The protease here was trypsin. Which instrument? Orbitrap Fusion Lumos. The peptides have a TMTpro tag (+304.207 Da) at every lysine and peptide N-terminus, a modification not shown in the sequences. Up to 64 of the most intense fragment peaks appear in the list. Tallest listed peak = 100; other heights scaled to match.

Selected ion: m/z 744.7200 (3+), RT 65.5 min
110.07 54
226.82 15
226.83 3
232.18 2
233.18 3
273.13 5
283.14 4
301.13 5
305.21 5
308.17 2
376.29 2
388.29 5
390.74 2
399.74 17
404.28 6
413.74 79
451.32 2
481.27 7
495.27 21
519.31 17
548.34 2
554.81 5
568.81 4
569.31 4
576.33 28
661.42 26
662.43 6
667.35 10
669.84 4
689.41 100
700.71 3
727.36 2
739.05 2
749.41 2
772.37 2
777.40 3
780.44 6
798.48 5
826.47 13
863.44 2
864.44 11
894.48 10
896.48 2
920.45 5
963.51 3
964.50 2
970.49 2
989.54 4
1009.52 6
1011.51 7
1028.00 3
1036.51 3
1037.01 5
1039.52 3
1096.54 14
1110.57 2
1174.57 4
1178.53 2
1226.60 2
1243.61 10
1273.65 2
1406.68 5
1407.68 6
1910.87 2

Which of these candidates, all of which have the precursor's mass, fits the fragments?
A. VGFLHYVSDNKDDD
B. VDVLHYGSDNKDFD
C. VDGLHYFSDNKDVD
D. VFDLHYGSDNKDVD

It is C, VDGLHYFSDNKDVD. Matched fragment ions of the b and y series: 1 for A, 2 for B, 17 for C and 8 for D.

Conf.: 99%
Peak identities: y4 at 780.44, y5 +N at 894.48, y6 +D at 1009.52, y7 +S at 1096.54, y8 +F at 1243.61, y9 +Y at 1406.68, y10++ +H at 772.37, b1 +V at 404.28, b2 +D at 519.31, b3 +G at 576.33, b4 +L at 689.41, b5 +H at 826.47, b5++ at 413.74, b6 +Y at 989.54, b6++ at 495.27, b7++ +F at 568.81, b9++ +SD at 669.84, a1 at 376.29, a3 at 548.34, a4 at 661.42, a5 at 798.48, precursor-NH3+++ at 739.05, internal HY-CO at 273.13, internal HY at 301.13, internal GLH at 308.17, internal SDNK at 749.41, internal DNKD at 777.40, imm. H at 110.07, cleaved tag at 305.21, b7++ iso1 at 569.31, y9 iso1 at 1407.68